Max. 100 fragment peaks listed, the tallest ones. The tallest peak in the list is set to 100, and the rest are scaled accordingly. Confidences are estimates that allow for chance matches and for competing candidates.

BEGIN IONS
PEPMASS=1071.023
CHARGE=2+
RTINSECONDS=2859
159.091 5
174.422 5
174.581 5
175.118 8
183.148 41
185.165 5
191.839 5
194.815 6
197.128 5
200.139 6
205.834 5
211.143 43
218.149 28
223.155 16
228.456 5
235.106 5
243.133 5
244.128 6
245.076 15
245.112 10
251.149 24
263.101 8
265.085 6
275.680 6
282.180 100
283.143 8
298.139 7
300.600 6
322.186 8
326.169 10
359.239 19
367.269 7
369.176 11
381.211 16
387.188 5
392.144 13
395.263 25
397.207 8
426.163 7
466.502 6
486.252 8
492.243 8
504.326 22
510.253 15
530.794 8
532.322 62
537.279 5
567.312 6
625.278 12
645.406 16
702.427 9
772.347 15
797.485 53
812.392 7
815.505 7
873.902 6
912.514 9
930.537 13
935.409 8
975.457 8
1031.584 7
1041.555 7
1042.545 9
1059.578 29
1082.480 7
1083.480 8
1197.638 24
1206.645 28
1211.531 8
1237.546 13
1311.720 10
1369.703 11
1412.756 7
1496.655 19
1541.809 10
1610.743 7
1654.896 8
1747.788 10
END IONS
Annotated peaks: 218.149: y2 +AK | 381.211: y3 +Y | 510.253: y4 +E | 625.278: y5 +D | 772.347: y6 +F | 935.409: y7 +Y | 1082.480: y8 +F | 1211.531: y9 +E | 1496.655: y12 +GLD | 873.902: y14^2 +HL | 211.143: b2 +[Delta:H(2)C(2)]-AL | 282.180: b3 +A | 395.263: b4 +L | 532.322: b5 +H | 645.406: b6 +L | 702.427: b7 +G | 815.505: b8 +L | 930.537: b9 +D | 1059.578: b10 +E | 1206.645: b11 +F | 1369.703: b12 +Y | 200.139: y2-H2O | 492.243: y4-H2O | 183.148: a2 | 367.269: a4 | 504.326: a5 | 1031.584: a10 | 223.155: int(LH-CO) | 235.106: int(YA) | 245.076: int(DE) | 251.149: int(LH) | 263.101: int(FD) | 322.186: int(ALH) | 392.144: int(DEF) | 426.163: int(YFD) | 1083.480: y8 iso1
Best candidate: [Delta:H(2)C(2)]-ALALHLGLDEFYFDEYAK
Confidence in the match: 85%
Modifications: an acetaldehyde adduct on the N-terminus; Calculated monoisotopic mass: 2140.0517 Da; Matched intensity: 64%; Backbone bonds with an ion: 15 of 17; Protein: 2OG-Fe(II) oxygenase (Fjoh_2839, A5FG14); Residues: 150-167; Neutral mass: 2140.031 Da; Residues whose order the peaks leave open: A1-L2, A17-K18

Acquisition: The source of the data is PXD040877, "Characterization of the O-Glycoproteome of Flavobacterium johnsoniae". Sample from Flavobacterium johnsoniae UW101. Experimental condition: strain: UW101; material: soluble fraction; extract: SDS-PAGE gel bands, trypsin digest. The digest was prepared with trypsin. Instrument = Orbitrap Fusion Lumos.